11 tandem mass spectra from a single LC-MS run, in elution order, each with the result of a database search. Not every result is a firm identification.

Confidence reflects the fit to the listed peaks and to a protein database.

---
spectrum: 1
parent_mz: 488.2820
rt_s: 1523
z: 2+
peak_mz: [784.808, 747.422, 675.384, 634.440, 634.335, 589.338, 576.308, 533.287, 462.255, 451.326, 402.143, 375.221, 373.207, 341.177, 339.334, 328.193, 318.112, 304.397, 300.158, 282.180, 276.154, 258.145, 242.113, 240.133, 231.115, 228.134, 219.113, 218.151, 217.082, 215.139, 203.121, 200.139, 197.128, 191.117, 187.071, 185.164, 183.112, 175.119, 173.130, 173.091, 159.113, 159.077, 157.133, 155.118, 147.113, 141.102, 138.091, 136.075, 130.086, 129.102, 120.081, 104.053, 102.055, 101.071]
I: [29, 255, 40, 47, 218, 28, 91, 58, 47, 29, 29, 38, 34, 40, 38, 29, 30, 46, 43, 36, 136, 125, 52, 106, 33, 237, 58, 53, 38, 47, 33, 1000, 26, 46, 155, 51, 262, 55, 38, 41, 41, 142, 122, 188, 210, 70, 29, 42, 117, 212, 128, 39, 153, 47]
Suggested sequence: NLLTASVEK picked at isotope +1
Conf.: confident
Other contenders: none close
Fragment ions: 102.055: imm(E); 129.102: y1-18; 130.086: y1-17; 147.113: y1; 159.077: internal-AS; 173.091: internal-TA; 197.128: internal-LT-18; 200.139: a2; 215.139: internal-LT; 228.134: b2; 258.145: y2-18; 276.154: y2; 373.207: internal-LTAS; 375.221: y3; 462.255: y4; 533.287: y5; 634.335: y6; 747.422: y7

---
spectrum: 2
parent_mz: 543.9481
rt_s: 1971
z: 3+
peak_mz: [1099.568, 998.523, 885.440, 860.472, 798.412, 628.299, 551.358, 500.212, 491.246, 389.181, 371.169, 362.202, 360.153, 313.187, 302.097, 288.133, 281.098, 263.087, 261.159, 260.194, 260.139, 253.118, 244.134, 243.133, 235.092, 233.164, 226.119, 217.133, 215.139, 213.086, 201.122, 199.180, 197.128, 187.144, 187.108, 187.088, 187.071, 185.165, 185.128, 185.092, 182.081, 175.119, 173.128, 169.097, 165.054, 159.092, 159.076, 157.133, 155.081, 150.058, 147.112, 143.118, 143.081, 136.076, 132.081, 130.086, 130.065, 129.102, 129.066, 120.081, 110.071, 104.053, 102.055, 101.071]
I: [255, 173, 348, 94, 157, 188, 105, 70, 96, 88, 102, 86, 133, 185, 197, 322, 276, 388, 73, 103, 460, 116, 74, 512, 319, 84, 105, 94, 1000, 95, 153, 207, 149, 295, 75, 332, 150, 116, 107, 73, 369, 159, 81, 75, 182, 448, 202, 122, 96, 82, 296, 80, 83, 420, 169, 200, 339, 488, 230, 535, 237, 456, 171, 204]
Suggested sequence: IETWTLSGLHETNK picked at isotope +1
Conf.: confident
Other contenders: none close
Fragment ions: 102.055: imm(E); 110.071: imm(H); 129.102: y1-18; 130.086: y1-17; 147.112: y1; 159.092: imm(W); 215.139: a2; 243.133: b2; 261.159: y2; 362.202: y3; 371.169: internal-TWT-18; 389.181: internal-TWT; 491.246: y4; 628.299: y5; 798.412: y7; 885.440: y8; 998.523: y9; 1099.568: y10

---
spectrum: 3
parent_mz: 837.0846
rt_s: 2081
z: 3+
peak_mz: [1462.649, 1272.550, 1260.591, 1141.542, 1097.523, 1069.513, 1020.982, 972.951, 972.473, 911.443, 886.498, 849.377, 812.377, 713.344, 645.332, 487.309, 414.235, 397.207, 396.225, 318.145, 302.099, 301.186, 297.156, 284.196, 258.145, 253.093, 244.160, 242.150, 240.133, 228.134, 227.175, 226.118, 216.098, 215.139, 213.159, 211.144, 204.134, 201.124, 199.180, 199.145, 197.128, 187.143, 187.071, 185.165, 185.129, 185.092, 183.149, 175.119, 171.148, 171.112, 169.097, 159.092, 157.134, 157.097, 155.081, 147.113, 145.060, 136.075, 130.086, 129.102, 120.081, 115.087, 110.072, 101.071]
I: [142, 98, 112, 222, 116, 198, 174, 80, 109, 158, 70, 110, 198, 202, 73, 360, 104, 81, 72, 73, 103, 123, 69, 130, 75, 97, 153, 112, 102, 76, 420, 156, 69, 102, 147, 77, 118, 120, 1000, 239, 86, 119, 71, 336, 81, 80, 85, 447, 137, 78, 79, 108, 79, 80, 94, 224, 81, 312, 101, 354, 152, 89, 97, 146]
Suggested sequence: LIGSPPGYVGYDEDSQLTDGIRR picked at isotope +1
Conf.: fairly confident
Other contenders: none close
Fragment ions: 101.071: imm(Q); 136.075: imm(Y); 175.119: y1; 199.180: a2; 227.175: b2; 240.133: internal-IGS-18; 258.145: internal-IGS; 284.196: b3; 318.145: internal-PGY; 645.332: y11^2; 972.473: y17^2; 1020.982: y18^2; 1069.513: y19^2; 1141.542: y21^2

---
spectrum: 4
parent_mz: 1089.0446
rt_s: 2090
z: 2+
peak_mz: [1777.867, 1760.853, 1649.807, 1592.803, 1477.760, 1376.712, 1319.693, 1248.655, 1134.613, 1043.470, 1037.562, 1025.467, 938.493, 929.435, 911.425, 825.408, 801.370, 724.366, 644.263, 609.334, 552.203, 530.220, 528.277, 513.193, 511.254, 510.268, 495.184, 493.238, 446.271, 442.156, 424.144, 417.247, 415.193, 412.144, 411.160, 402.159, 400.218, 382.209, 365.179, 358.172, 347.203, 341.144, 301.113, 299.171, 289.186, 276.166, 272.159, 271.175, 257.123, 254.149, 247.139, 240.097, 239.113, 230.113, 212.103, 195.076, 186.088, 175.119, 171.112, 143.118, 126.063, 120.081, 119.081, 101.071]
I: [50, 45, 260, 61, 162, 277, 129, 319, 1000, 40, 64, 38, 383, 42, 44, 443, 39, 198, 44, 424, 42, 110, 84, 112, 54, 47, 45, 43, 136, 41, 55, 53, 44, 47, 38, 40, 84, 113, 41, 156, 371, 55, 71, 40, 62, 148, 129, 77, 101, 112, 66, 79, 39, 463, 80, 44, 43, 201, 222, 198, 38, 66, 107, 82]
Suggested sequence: no reliable match

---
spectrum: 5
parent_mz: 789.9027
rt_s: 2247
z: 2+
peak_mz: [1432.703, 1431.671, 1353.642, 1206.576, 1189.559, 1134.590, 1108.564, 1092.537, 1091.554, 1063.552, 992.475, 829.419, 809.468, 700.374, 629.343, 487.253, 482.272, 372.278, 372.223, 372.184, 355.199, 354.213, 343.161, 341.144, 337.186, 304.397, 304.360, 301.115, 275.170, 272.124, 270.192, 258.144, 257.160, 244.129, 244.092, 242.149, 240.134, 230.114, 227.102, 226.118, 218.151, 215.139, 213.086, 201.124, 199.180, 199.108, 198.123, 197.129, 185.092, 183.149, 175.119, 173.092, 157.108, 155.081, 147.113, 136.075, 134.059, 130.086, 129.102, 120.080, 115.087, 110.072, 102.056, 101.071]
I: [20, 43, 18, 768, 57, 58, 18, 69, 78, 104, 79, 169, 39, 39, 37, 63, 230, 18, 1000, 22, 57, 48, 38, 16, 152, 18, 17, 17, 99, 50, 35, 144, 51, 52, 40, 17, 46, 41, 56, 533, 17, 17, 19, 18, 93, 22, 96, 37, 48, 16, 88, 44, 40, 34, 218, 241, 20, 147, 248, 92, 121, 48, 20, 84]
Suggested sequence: RLPDFAEYVDPQK picked at isotope +1
Conf.: confident
Other contenders: none close
Fragment ions: 101.071: imm(Q); 102.056: imm(E); 120.080: imm(F); 129.102: y1-18; 130.086: y1-17; 136.075: imm(Y); 147.113: y1; 185.092: internal-PD-28; 198.123: internal-PQ-28; 213.086: internal-PD; 226.118: internal-PQ; 257.160: y2-18; 258.144: y2-17; 270.192: b2; 275.170: y2; 341.144: internal-DPQ; 354.213: y3-18; 355.199: y3-17; 372.223: y3; 482.272: b4; 487.253: y4; 629.343: b5; 700.374: b6; 829.419: b7; 992.475: b8; 1063.552: a9; 1091.554: b9; 1189.559: b10-17; 1206.576: b10; 1431.671: b12

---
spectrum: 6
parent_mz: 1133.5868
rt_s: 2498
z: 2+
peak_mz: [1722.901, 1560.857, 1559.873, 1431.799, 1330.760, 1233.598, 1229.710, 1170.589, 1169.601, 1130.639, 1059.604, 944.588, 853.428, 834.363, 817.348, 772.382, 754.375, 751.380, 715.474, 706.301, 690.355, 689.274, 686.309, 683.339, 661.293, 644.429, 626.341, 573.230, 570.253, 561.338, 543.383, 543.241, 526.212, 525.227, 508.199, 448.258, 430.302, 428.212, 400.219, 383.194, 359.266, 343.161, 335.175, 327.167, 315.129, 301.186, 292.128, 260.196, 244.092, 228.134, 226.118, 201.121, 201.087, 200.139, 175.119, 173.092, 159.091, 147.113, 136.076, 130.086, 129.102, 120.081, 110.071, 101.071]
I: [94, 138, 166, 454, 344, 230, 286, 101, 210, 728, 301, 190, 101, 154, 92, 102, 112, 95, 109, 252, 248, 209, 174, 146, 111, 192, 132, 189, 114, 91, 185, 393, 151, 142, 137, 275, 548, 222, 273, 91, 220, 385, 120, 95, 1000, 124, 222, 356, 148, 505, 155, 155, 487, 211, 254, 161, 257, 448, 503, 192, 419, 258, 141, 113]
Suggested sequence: AENLDYQTTVADQTATIAVLK picked at isotope +1
Conf.: confident
Other contenders: none close
Fragment ions: 101.071: imm(Q); 129.102: y1-18; 130.086: y1-17; 136.076: imm(Y); 147.113: y1; 173.092: a2; 200.139: internal-NL-28; 201.087: b2; 228.134: internal-NL; 244.092: internal-EN; 260.196: y2; 292.128: internal-YQ; 315.129: b3; 343.161: internal-NLD; 359.266: y3; 400.219: a4; 428.212: b4; 430.302: y4; 525.227: b5-18; 526.212: b5-17; 543.241: b5; 543.383: y5; 644.429: y6; 689.274: b6-17; 706.301: b6; 715.474: y7; 834.363: b7; 944.588: y9; 1059.604: y10; 1130.639: y11; 1229.710: y12; 1330.760: y13; 1431.799: y14; 1559.873: y15

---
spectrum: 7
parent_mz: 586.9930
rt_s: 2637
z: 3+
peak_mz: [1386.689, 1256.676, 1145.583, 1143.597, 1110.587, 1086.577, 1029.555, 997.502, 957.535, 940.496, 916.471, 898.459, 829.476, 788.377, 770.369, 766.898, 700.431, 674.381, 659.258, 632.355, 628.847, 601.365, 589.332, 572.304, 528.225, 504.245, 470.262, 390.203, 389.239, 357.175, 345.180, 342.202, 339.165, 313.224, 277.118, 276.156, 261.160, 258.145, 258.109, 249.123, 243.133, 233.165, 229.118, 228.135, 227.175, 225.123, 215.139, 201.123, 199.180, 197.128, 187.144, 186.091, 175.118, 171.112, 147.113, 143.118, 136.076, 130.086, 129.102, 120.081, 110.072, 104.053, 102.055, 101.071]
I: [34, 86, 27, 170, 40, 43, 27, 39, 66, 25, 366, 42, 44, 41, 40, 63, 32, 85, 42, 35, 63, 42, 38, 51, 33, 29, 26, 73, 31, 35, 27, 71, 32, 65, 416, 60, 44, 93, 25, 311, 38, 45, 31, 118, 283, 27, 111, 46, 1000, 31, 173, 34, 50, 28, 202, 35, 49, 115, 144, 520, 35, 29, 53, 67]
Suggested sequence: LIFELGGLP[+15.9949]ERELEK
Conf.: leaning
Other contenders: none close
Fragment ions: 102.055: imm(E); 120.081: imm(F); 129.102: y1-18; 130.086: y1-17; 143.118: internal-LG-28; 147.113: y1; 171.112: internal-LG; 199.180: a2; 215.139: internal-EL-28; 225.123: internal-EL-18; 227.175: b2; 228.135: internal-LGG; 233.165: internal-IF-28; 243.133: internal-EL; 249.123: internal-FE-28; 258.145: y2-18; 261.160: internal-IF; 276.156: y2; 277.118: internal-FE; 357.175: internal-ELGG; 389.239: y3; 390.203: internal-IFE; 572.304: y10^2; 628.847: y11^2; 674.381: y5; 766.898: y13^2; 770.369: internal-P[+15.9949]ERELE; 898.459: y7-18; 916.471: y7; 1029.555: y8; 1086.577: y9; 1143.597: y10; 1256.676: y11

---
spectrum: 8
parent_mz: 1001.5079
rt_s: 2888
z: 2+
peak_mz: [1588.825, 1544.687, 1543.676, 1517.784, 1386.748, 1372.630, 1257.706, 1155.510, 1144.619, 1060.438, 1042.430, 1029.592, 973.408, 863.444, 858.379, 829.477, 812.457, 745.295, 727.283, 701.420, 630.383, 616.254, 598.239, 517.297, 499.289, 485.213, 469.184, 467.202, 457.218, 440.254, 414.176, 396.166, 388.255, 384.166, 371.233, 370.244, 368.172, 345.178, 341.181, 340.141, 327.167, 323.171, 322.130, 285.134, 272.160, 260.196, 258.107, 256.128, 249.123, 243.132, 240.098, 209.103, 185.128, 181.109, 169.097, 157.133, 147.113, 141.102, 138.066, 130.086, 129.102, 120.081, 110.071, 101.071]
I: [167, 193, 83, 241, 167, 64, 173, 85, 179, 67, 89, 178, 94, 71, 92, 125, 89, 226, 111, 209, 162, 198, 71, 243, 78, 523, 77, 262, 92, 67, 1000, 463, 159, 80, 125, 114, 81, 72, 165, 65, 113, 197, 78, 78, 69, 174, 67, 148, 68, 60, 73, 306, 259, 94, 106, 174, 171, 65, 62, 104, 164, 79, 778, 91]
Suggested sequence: no reliable match

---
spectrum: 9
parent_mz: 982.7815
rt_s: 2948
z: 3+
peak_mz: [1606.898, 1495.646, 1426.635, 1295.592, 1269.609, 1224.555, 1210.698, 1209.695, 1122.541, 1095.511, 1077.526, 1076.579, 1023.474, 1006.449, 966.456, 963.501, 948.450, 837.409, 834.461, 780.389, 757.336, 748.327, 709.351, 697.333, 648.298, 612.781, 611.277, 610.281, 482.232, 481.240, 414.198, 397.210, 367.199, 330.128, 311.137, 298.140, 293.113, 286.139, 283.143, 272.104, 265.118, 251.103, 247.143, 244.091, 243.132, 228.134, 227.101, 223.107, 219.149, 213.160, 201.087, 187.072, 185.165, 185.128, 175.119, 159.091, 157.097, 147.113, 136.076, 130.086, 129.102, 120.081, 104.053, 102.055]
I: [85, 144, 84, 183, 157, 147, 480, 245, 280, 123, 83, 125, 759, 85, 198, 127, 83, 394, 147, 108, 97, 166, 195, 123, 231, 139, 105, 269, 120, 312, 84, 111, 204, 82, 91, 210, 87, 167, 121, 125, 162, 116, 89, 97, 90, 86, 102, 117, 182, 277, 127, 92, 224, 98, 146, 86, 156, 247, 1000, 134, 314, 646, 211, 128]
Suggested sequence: EYTFRPTAEEAMSYFVGEGAVENGYK picked at isotope +1
Conf.: confident
Other contenders: none close
Fragment ions: 102.055: a1; 104.053: imm(M); 120.081: imm(F); 129.102: y1-18; 130.086: y1-17; 136.076: imm(Y); 147.113: y1; 157.097: internal-VG; 187.072: internal-GE; 201.087: internal-AE; 219.149: internal-FV-28; 223.107: internal-SY-28; 228.134: internal-GAV; 244.091: internal-EN; 247.143: internal-FV; 251.103: internal-SY; 265.118: a2; 283.143: internal-YF-28; 286.139: internal-VGE; 293.113: b2; 311.137: internal-YF; 330.128: internal-AEE; 367.199: y3; 414.198: internal-AVEN; 481.240: y4; 610.281: y5; 612.781: b10^2; 648.298: b11^2; 697.333: b5; 709.351: y6; 748.327: b13-18^2; 757.336: b13^2; 780.389: y7; 837.409: y8; 948.450: b8-18; 1006.449: y10-17; 1023.474: y10; 1095.511: b9; 1122.541: y11; 1224.555: b10; 1269.609: y12; 1295.592: b11; 1426.635: b12; 1495.646: b13-18

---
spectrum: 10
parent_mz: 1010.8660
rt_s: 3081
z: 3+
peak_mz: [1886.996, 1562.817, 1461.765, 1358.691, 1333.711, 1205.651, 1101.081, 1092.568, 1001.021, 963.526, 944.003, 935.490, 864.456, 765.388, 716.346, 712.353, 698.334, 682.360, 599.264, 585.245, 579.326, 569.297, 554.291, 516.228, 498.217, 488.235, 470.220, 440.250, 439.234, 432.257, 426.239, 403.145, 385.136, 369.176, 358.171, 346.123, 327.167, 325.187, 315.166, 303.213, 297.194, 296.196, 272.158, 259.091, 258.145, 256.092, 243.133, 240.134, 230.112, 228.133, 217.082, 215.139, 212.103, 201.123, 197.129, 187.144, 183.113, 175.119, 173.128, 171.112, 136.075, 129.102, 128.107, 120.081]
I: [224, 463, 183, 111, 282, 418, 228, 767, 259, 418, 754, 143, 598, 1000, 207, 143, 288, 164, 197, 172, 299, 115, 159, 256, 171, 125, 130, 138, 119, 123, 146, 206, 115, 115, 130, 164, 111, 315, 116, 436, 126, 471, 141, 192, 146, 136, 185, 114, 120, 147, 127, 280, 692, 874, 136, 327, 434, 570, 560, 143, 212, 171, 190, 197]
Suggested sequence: VTIGSEELSLNPNITQQIEVVGEFEKR picked at isotope +1
Conf.: confident
Other contenders: none close
Fragment ions: 120.081: imm(F); 171.112: internal-IG; 173.128: a2; 175.119: y1; 183.113: b2-18; 187.144: internal-TI-28; 197.129: internal-TI-18; 201.123: b2; 212.103: internal-NP; 215.139: internal-TI; 217.082: internal-SE; 228.133: internal-LN; 230.112: internal-TQ; 240.134: internal-EK-18; 243.133: internal-EL; 258.145: internal-EK; 259.091: internal-EE; 272.158: internal-TIG; 296.196: b3-18; 303.213: y2; 315.166: internal-SLN; 325.187: internal-LNP; 346.123: internal-SEE; 358.171: internal-TQQ; 403.145: internal-GSEE; 432.257: y3; 440.250: b5-18; 554.291: internal-PNITQ; 569.297: b6-18; 579.326: y4; 698.334: b7-18; 716.346: b7; 765.388: y6; 864.456: y7; 935.490: y16-17^2; 944.003: y16^2; 963.526: y8; 1001.021: y17^2; 1092.568: y9; 1101.081: y19^2; 1205.651: y10; 1333.711: y11; 1358.691: y24^2; 1461.765: y12; 1562.817: y13; 1886.996: y16

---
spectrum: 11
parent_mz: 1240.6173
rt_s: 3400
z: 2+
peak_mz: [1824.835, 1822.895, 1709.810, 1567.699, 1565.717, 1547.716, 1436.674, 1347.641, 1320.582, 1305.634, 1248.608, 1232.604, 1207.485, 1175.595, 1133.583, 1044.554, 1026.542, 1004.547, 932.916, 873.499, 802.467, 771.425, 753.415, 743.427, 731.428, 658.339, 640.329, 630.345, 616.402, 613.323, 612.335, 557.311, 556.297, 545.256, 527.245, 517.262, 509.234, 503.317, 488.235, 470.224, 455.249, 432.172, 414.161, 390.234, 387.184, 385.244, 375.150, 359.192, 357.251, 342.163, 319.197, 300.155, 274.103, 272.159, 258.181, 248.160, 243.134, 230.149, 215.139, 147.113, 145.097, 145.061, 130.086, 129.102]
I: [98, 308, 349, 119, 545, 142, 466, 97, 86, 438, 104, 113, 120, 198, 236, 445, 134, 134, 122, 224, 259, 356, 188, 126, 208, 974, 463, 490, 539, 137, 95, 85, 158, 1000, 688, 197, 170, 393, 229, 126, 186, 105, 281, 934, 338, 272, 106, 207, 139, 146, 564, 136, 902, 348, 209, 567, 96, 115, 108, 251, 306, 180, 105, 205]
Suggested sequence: not identified

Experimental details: Biological source: Prorocentrum donghaiense. Sample details: material: cells (field phytoplankton); setting: coastal sea, dinoflagellate bloom area; extract: tryptic peptides, high-pH reversed-phase fraction. Proteolysis: trypsin. Instrument = Q Exactive HF; fragmentation = HCD.